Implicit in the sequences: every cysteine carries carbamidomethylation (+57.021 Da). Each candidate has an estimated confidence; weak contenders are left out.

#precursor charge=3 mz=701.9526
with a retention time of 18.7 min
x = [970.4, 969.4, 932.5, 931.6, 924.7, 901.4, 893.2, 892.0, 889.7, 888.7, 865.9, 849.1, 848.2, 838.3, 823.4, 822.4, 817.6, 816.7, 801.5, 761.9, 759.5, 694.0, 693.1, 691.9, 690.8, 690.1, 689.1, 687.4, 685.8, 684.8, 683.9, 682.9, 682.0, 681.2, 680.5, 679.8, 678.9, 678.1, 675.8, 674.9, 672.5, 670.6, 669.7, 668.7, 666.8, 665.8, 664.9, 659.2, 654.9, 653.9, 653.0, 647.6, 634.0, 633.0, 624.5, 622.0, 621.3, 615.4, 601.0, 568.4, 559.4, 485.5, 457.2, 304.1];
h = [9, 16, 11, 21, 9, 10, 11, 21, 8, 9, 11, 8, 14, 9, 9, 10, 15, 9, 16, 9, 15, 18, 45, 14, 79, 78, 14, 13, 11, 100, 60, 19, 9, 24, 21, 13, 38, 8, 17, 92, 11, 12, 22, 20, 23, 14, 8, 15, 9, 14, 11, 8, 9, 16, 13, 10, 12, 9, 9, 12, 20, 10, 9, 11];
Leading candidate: ELMEHHQTEM(+15.99)EEMEER
Posterior probability: 60%
Close rivals: ELMEHHQTEMEEM(+15.99)EER (confidence 30%)
From protein: C2 NT-type domain-containing protein (CHLRE_09g392655v5, A0A2K3DEA8)
Organism: Chlamydomonas reinhardtii
Precursor neutral mass: 2102.836 Da
Labelled peaks under the best match:
  304.1 y2
  568.4 b9²⁺
  693.1 y5
  694.0 y5 iso1
  801.5 y12²⁺
  822.4 y6
  865.9 y13²⁺
  931.6 y14²⁺
  969.4 y7
  970.4 y7 iso1

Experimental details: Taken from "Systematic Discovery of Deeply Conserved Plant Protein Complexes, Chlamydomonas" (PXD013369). Organism of origin: Chlamydomonas reinhardtii. Conditions of this sample: run type: fraction series; material: whole cells; fraction: 50. Protein cleavage by trypsin. MS/MS fragmentation: CID. Fragment m/z values are accurate only to about 0.5.